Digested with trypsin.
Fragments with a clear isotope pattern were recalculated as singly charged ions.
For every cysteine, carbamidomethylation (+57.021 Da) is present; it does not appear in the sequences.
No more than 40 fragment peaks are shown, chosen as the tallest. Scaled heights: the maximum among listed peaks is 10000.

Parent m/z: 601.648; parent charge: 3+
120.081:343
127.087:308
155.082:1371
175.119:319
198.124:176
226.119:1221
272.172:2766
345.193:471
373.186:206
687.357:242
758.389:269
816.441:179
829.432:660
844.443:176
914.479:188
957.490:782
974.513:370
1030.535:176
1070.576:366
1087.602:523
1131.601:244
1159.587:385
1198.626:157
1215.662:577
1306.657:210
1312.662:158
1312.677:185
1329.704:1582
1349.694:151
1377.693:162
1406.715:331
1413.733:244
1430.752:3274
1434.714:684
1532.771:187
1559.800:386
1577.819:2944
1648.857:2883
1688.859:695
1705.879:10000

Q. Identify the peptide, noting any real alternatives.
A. PGAFTNQIQAAFREPR - 0.99

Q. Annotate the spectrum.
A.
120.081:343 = F immonium
127.087:308 = a2
155.082:1371 = b2
175.119:319 = y1
198.124:176 = a3
226.119:1221 = b3
272.172:2766 = y2
345.193:471 = a4
373.186:206 = b4
687.357:242 = y5-NH3
758.389:269 = y6-NH3
816.441:179 = ?
829.432:660 = ?
844.443:176 = y15-H2O^2+
914.479:188 = ?
957.490:782 = ?
974.513:370 = y8
1030.535:176 = ?
1070.576:366 = y9-NH3
1087.602:523 = y9
1131.601:244 = ?
1159.587:385 = ?
1198.626:157 = y10-NH3
1215.662:577 = y10
1306.657:210 = ?
1312.662:158 = ?
1312.677:185 = y11-NH3
1329.704:1582 = y11
1349.694:151 = ?
1377.693:162 = ?
1406.715:331 = ?
1413.733:244 = y12-NH3
1430.752:3274 = y12
1434.714:684 = ?
1532.771:187 = ?
1559.800:386 = y13-H2O
1577.819:2944 = y13
1648.857:2883 = y14
1688.859:695 = y15-NH3
1705.879:10000 = y15

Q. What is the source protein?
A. Small ribosomal subunit protein uS2 (LOC126912518, A0A2H1WG78, Spodoptera frugiperda), residues 105 to 120; it is shared, with other genes numbering 1.

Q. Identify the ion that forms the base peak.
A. The m/z 1705.879 peak is y15, meaning the last 15 residues (GAFTNQIQAAFREPR), charge 1+.